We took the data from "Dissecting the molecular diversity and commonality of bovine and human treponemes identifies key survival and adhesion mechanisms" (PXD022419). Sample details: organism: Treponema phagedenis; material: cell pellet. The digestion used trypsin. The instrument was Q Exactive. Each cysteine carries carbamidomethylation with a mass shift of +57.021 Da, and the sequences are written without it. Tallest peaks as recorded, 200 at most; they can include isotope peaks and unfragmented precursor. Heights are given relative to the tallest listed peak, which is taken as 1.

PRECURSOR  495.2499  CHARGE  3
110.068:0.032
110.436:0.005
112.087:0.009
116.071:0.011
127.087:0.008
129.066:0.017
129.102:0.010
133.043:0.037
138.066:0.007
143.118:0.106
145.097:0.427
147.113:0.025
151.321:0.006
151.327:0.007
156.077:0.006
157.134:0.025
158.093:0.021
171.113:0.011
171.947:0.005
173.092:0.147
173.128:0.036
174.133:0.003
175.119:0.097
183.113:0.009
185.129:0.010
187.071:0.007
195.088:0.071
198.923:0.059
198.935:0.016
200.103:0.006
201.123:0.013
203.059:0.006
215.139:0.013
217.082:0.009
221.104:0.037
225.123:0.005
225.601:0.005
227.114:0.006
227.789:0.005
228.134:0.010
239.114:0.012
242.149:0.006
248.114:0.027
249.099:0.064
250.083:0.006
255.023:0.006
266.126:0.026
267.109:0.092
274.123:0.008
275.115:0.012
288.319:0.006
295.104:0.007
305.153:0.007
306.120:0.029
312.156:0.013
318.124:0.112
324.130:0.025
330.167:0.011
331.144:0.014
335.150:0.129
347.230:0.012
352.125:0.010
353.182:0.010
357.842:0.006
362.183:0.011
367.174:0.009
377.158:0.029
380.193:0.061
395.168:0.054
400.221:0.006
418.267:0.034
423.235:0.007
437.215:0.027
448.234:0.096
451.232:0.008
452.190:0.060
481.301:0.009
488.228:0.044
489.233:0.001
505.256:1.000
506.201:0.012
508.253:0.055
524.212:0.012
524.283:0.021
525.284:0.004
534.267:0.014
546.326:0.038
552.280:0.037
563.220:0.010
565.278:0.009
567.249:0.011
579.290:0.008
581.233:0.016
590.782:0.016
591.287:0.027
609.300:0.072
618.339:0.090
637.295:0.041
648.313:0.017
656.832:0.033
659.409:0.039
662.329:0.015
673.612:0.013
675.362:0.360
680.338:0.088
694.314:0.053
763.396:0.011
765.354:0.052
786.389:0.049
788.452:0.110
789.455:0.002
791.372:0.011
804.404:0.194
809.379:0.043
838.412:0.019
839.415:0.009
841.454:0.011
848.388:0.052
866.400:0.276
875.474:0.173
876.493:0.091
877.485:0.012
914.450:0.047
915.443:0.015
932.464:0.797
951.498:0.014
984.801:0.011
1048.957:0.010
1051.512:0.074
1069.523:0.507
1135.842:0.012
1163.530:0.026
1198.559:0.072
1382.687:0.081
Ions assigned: 175.119 y_1 +R; 335.150 y_2 +C; 448.234 y_3 +L; 505.256 y_4 +G; 618.339 y_5 +I; 675.362 y_6 +G; 804.404 y_7 +E; 932.464 y_9 +GA; 1069.523 y_10 +H; 1198.559 y_11 +E; 1382.687 y_13 +AI; 173.092 b_2 +TA; 552.280 b_5 +IEH; 609.300 b_6 +G; 305.153 b_6(2+); 680.338 b_7 +A; 809.379 b_8 +E; 866.400 b_9 +G; 158.093 y_1-17; 318.124 y_2-17; 488.228 y_4-17; 786.389 y_7-18; 914.450 y_9-18; 1051.512 y_10-18; 590.782 y_11-18(2+); 534.267 b_5-18; 591.287 b_6-18; 662.329 b_7-18; 791.372 b_8-18; 848.388 b_9-18; 145.097 a_2; 524.283 a_5; 129.066 GA internal; 143.118 GI-28 internal; 157.134 AI-28 internal; 171.113 GI internal; 185.129 AI internal; 187.071 EG internal; 195.088 HG internal; 228.134 GIG internal; 239.114 EH-28 internal; 249.099 EH-18 internal; 266.126 HGA internal; 267.109 EH internal; 274.123 LC internal; 306.120 EHG-18 internal; 324.130 EHG internal; 331.144 GLC internal; 362.183 IEH-18 internal; 380.193 IEH internal; 395.168 EHGA internal; 437.215 IEHG internal; 451.232 AIEH internal; 112.087 imm(R-17); 133.043 imm(C(cam)); 489.233 y_4-17 13C; 525.284 a_5 13C
Potential peptides:
#1 TAIEHGAEGIGLCR, firm, 99%
Modified residues: only the fixed ones | Calculated monoisotopic mass: 1482.7249 Da | Error: +2.0 ppm | Matched intensity: 78% | Bonds covered: 13 of 13
Apparently also in the isolation window: ISELQASIK, charge 2, m/z 494.79; its peaks: 147.113 y_1; 201.123 b_2; 330.167 b_3; 347.230 y_3; 418.267 y_4; 546.326 y_5; 659.409 y_6; 788.452 y_7